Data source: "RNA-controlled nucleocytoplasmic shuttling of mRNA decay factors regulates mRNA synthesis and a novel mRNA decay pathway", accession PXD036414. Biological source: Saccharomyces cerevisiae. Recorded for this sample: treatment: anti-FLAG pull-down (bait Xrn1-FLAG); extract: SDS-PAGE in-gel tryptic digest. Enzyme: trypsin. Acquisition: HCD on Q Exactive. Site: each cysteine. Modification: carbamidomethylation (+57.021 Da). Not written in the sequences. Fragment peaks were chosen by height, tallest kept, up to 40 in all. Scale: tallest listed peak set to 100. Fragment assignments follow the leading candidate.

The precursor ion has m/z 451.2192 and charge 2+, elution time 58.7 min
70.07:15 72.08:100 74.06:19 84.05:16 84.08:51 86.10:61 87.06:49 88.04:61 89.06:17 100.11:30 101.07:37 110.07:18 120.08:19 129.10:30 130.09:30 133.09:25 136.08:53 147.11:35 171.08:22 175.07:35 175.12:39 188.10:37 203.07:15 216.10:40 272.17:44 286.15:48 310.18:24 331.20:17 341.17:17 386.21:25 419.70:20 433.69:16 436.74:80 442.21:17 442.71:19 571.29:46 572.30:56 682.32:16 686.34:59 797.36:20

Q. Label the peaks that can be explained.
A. 175.12: y1 +R, 272.17: y2 +P, 386.21: y3 +N, 572.30: y4 +W, 686.34: y5 +N, 216.10: b2 +NT, 87.06: a1, 188.10: a2, 442.21: prec-H2O^2, 442.71: prec-NH3^2, 70.07: imm P, 74.06: imm T

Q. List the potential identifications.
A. NTNWNPR - confident

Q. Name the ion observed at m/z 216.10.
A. The ion b2 accounts for m/z 216.10: the first 2 residues (NT), charge 1+.